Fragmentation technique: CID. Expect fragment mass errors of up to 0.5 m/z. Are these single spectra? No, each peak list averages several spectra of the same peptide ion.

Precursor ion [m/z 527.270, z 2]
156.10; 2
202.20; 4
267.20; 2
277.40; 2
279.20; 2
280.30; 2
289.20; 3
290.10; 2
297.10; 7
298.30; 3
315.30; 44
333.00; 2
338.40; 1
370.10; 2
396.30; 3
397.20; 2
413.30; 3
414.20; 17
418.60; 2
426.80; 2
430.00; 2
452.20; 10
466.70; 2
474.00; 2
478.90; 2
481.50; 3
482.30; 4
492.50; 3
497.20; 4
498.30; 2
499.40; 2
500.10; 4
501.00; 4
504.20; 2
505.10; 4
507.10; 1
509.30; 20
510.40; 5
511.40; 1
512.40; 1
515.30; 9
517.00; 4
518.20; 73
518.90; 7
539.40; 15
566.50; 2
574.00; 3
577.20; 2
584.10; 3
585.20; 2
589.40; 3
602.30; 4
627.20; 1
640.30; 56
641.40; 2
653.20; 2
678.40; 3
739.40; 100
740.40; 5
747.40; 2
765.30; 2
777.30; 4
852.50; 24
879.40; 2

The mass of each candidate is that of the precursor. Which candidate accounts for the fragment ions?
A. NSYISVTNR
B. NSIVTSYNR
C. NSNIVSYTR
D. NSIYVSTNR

Candidate B. b and y ions matched to peaks: 6 for A, 15 for B, 5 for C and 10 for D.

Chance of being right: 99%
Annotation: 202.20 -> b2, 289.20 -> y2, 297.10 -> b3-H2O, 315.30 -> b3, 396.30 -> b4-H2O, 414.20 -> b4, 426.80 -> y7^2+, 452.20 -> y3, 497.20 -> b5-H2O, 515.30 -> b5, 518.20 -> precursor-H2O^2+, 539.40 -> y4, 602.30 -> b6, 640.30 -> y5, 641.40 -> y5 isotope, 739.40 -> y6, 740.40 -> y6 isotope, 852.50 -> y7, 879.40 -> b8